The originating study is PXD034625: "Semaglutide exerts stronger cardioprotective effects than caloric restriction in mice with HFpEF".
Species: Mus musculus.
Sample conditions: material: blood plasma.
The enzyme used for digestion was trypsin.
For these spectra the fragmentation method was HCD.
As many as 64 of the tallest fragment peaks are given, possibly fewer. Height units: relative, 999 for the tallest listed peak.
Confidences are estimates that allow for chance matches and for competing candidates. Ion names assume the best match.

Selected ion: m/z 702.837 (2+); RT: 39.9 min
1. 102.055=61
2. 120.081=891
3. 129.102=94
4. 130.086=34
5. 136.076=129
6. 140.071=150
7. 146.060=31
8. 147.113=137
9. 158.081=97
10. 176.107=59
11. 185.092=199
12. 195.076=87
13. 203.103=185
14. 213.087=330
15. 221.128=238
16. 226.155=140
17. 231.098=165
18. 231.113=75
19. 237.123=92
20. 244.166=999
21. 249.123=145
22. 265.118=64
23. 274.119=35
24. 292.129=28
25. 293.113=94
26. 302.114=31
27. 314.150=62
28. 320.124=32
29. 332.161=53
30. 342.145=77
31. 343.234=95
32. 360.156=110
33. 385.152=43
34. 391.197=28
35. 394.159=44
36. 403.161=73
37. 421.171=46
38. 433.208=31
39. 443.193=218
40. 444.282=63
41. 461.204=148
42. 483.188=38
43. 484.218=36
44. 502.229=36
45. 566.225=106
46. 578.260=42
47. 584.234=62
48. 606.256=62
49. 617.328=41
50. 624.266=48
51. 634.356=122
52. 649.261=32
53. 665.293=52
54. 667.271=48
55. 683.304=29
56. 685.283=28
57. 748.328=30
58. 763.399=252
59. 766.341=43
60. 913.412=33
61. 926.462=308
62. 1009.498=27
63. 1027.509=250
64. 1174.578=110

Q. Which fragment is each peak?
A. y1 (147.113) | y2 (244.166) | y3 (343.234) | y4 (444.282) | y5 (634.356) | y6 (763.399) | y7 (926.462) | y8 (1027.509) | y9 (1174.578) | b2 (231.098) | y1-H2O (129.102) | y1-NH3 (130.086) | y2-H2O (226.155) | y5-NH3 (617.328) | y8-H2O (1009.498) | b2-H2O (213.087) | b3-H2O (360.156) | b4-H2O (461.204) | b5-H2O (624.266) | a1 (102.055) | a2 (203.103) | internal TF-CO (221.128) | internal TF-H2O (231.113) | internal TY-CO (237.123) | internal TF (249.123) | internal TY (265.118) | internal W[Trp->Kynurenin]T-H2O (274.119) | internal W[Trp->Kynurenin]T (292.129) | internal YE (293.113) | internal EW[Trp->Kynurenin]-H2O (302.114) | internal EW[Trp->Kynurenin] (320.124) | internal W[Trp->Kynurenin]TV (391.197) | internal TYE (394.159) | internal EW[Trp->Kynurenin]T-H2O (403.161) | internal EW[Trp->Kynurenin]T (421.171) | internal YEW[Trp->Kynurenin] (483.188) | internal TYEW[Trp->Kynurenin] (584.234) | imm(F) (120.081) | imm(Y) (136.076)

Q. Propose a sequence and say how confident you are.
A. ETFTYEW[Trp->Kynurenin]TVPK
Chance of being right: 90%